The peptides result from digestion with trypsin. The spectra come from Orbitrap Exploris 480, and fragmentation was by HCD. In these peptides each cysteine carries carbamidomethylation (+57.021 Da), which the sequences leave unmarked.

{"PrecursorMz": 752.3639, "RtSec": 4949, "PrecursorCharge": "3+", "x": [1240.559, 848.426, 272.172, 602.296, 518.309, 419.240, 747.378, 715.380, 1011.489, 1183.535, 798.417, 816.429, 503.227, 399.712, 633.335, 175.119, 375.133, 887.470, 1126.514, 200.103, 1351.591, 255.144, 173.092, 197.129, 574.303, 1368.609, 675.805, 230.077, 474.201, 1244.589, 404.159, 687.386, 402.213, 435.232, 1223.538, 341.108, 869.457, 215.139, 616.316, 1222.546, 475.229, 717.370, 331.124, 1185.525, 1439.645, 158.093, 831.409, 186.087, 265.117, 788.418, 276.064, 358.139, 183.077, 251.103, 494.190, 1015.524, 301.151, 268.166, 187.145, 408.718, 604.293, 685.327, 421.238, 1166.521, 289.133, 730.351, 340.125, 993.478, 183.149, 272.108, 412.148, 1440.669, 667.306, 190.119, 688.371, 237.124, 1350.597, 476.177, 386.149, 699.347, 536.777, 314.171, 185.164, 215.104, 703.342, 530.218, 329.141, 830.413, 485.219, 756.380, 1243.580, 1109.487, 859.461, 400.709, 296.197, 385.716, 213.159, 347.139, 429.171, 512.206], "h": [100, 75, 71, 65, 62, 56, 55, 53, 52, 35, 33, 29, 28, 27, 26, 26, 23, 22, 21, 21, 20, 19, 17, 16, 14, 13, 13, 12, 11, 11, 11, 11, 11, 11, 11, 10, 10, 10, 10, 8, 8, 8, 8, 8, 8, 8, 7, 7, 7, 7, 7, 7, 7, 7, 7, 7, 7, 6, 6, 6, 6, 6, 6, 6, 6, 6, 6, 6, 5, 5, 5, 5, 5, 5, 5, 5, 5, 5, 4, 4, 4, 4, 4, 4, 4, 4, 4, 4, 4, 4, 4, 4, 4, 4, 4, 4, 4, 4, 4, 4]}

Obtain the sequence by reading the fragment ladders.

Given a precursor m/z of 752.3639 and a charge of 3+, the neutral mass equals 2254.070 Da.

In the y series, reading runs from the C-terminus and begins at water plus a proton (19.018):
y1 175.119: +156.101 = R
y2 272.172: +97.053 = P
y3 419.240: +147.068 = F
y4 518.309: +99.069 = V
y5 633.335: +115.026 = D
y6 747.378: +114.043 = N
y7 848.426: +101.048 = T
y8 1011.489: +163.063 = Y
y9 1126.514: +115.025 = D
y10 1183.535: +57.021 = G
y11 1240.559: +57.024 = G
y12 1368.609: +128.050 = Q
y13 1439.645: +71.036 = A
Subtracting the last y ion from MH+: 815.43 = a gap, left open

The b series goes from the N-terminus, and its starting value is a proton (1.007):
b2 289.133: +288.126 = a gap that may be C(+57.02) + K (this step gives no order)
b3 404.159: +115.026 = D
b4 503.227: +99.068 = V
b5 602.296: +99.069 = V
b6 715.380: +113.084 = L/I
b7 816.429: +101.049 = T
b8 887.470: +71.041 = A
b9 1015.524: +128.054 = Q
b 1244.589: +229.065 = a gap that may be D + N (this step gives no order)

Sequence with mass gaps: [288.126]DVVLTAQGGDYTNDVFPR. Read L as L or I.

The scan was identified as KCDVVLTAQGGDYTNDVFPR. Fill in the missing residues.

KC[+57.0215] weighs 288.126, for the gap of 288.126.
Peptide mass: 2254.069 Da (calculated).

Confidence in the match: confident
Explained peaks:
158.093 → y1-NH3
173.092 → int. TA
175.119 → y1
185.164 → int. VL-CO
186.087 → int. QG
187.145 → int. LT-CO
197.129 → int. LT-H2O
200.103 → int. AQ
213.159 → int. VL
215.104 → int. DV
215.139 → int. LT
230.077 → int. ND
237.124 → int. YT-CO
255.144 → y2-NH3
265.117 → int. YT
272.108 → b2-NH3
272.172 → y2
276.064 → int. CD
289.133 → b2
301.151 → int. TAQ
314.171 → int. DVV
331.124 → int. TND
358.139 → int. QGGD
375.133 → int. CDV
386.149 → b3-H2O
399.712 → b7-H2O 2+
402.213 → y3-NH3
404.159 → b3
408.718 → b7 2+
419.240 → y3
435.232 → b8-H2O 2+
474.201 → int. CDVV
475.229 → a4
485.219 → b4-H2O
494.190 → int. DYTN
503.227 → b4
518.309 → y4
536.777 → b10 2+
574.303 → a5
602.296 → b5
633.335 → y5
675.805 → y12-H2O 2+
687.386 → a6
715.380 → b6
730.351 → y6-NH3
747.378 → y6
798.417 → b7-H2O
816.429 → b7
830.413 → y7-H2O
848.426 → y7
869.457 → b8-H2O
887.470 → b8
993.478 → y8-H2O
1011.489 → y8
1015.524 → b9
1109.487 → y9-NH3
1126.514 → y9
1166.521 → y10-NH3
1183.535 → y10
1222.546 → y11-H2O
1223.538 → y11-NH3
1240.559 → y11
1244.589 → b12
1350.597 → y12-H2O
1351.591 → y12-NH3
1368.609 → y12
1439.645 → y13